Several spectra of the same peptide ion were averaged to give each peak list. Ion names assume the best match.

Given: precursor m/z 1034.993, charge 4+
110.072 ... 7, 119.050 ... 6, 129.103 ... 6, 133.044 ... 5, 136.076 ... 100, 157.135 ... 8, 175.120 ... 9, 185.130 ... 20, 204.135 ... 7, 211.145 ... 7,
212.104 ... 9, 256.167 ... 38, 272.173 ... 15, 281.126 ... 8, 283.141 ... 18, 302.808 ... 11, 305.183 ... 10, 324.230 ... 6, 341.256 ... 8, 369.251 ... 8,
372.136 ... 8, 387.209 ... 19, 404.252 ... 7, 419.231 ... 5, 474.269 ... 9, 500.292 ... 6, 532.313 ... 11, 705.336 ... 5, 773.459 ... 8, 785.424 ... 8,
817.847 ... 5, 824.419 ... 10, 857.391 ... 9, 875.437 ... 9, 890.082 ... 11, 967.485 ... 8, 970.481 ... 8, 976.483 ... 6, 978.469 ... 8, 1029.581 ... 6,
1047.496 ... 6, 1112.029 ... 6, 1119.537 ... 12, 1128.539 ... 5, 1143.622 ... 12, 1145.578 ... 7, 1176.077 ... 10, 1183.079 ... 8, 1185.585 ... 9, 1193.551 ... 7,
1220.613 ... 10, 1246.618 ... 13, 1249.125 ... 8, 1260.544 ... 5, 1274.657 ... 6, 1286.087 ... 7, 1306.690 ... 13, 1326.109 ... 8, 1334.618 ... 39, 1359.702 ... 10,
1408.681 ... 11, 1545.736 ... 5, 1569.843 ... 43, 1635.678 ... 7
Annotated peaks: 204.135: y2 +GK, 305.183: y3 +T, 404.252: y4 +V, 824.419: y7 +YEQ, 1220.613: y11, 1408.681: y13 +GM, 1545.736: y14 +H, 1047.496: y18++, 1112.029: y19++ +E, 1193.551: y20++ +Y, 1286.087: y22++ +GQ, 1334.618: y23++ +P, 890.082: y23+++, 185.130: b2 +LA, 256.167: b3 +A, 369.251: b4 +I, 532.313: b5 +Y, 773.459: b7 +QL, 1029.581: b10 +AGQ, 1143.622: b11 +N, 1306.690: b12 +Y, 129.103: y1-H2O, 1326.109: y23-NH3++, 157.135: a2, 341.256: a4, 211.145: int PL, 283.141: int PGQ, 419.231: int AAIY, 110.072: Imm-H, 133.044: Imm-C(cam), 136.076: Imm-Y
Peptide call: LAAIYQLAGQNYYPGQYEFQC[Carbamidomethyl]LHGMGEPLYEQVTGK
Confidence in the match: confident
Could also be: nothing close
Modified residues: carbamidomethylation on C21; Elemental formula: C188H274N46O56S2; Monoisotopic mass: 4135.9448 Da; Matched intensity: 57%

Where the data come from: Material from Escherichia coli was analysed. Fragmentation by HCD.